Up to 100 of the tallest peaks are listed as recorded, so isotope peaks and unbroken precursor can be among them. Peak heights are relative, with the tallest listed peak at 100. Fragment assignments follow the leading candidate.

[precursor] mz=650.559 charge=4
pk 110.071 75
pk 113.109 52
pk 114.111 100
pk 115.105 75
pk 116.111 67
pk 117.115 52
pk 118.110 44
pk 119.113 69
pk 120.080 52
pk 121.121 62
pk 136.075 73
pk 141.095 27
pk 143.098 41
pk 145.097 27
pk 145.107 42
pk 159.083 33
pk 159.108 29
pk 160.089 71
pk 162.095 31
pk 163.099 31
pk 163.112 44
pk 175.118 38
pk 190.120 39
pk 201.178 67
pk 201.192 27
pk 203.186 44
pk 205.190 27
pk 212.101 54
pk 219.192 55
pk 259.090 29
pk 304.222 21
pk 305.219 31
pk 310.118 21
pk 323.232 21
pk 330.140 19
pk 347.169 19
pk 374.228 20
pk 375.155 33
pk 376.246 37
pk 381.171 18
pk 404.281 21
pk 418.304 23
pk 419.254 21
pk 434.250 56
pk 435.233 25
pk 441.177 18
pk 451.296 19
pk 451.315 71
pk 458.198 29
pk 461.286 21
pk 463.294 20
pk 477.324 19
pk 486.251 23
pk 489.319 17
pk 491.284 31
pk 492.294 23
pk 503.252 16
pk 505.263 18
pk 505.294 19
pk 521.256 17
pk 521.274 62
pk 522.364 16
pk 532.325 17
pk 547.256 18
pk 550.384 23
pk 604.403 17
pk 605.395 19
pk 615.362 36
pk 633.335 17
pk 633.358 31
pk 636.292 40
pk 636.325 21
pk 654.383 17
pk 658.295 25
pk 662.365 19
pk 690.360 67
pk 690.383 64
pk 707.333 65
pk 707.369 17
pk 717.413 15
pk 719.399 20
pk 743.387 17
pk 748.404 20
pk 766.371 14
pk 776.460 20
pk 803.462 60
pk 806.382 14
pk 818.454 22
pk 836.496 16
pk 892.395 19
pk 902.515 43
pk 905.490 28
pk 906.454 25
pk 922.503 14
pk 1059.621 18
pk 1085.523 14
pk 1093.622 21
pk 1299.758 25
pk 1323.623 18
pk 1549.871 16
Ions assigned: 175.118 (y1); 521.274 (y5); 636.292 (y6); 707.333 (y7); 1323.623 (y13); 434.250 (b1); 505.294 (b2); 633.358 (b3); 690.383 (b4); 803.462 (b5); 902.515 (b6); 503.252 (y5-H2O); 375.155 (int DSAT); 547.256 (int PNYTA); 136.075 (Imm-Y); 113.109 (reporter ion); 114.111 (reporter ion); 115.105 (reporter ion); 116.111 (reporter ion); 117.115 (reporter ion); 118.110 (reporter ion); 119.113 (reporter ion); 121.121 (reporter ion)
Call: [iTRAQ8plex]-EAQGLVPNYTAETDVADSATSR [secure, 99%]
Mods: an iTRAQ 8-plex tag on the N-terminus
Elemental formula: C102[13C]7H175N30[15N]O42
Calculated mass: 2598.2716 Da
Bond coverage: 11 of 21
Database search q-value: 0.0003
Protein match: Uncharacterized protein (Ahy_A02g007510, A0A445ECE1)
Location: 135-156
Observed mass: 2598.207 Da

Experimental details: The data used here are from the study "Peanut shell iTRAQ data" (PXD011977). Biological source: Arachis hypogaea. Sample conditions: run type: fraction series; material: shell; extract: high-pH reversed-phase peptide fraction; itraq channels: mixed treatment conditions. The protease used was trypsin. The instrument used was TripleTOF 5600.